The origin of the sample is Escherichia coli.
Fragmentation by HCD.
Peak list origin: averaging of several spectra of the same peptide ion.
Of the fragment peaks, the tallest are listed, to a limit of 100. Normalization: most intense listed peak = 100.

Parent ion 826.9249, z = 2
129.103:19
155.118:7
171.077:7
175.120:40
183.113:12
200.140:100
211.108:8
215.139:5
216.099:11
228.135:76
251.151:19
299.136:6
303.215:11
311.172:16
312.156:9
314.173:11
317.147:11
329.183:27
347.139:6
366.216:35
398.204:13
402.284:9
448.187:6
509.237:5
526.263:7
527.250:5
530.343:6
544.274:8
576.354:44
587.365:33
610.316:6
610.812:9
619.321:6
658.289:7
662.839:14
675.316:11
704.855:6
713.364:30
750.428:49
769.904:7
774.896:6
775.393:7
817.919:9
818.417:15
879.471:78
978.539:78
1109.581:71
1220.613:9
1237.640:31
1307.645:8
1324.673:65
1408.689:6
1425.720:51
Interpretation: NLTSQMVEYGQVKR
Confidence in the match: 99%
Matched intensity: 85%
Bond coverage: 13 of 13
From protein: Periplasmic serine endoprotease DegP (degP, P0C0V0)
Stretches of unproven order: none
Peak assignments: y1 175.120, y2 303.215, y3 402.284, y4 530.343, y5 587.365, y6 750.428, y7 879.471, y8 978.539, y9 1109.581, y10 1237.640, y10²⁺ 619.321, y11 1324.673, y11²⁺ 662.839, y12 1425.720, y12²⁺ 713.364, y13²⁺ 769.904, b2 228.135, b3 329.183, b5 544.274, b6 675.316, y10-NH3 1220.613, y10-H2O²⁺ 610.316, y10-NH3²⁺ 610.812, y11-NH3 1307.645, y12-NH3 1408.689, y12-NH3²⁺ 704.855, b2-NH3 211.108, b3-H2O 311.172, b3-NH3 312.156, b4-H2O 398.204, b5-H2O 526.263, b5-NH3 527.250, b6-NH3 658.289, a2 200.140, precursor-H2O²⁺ 817.919, precursor-NH3²⁺ 818.417, int(LT) 215.139, int(SQ) 216.099, int(TSQ-H2O) 299.136, int(TSQ) 317.147, int(SQM) 347.139, int(TSQM) 448.187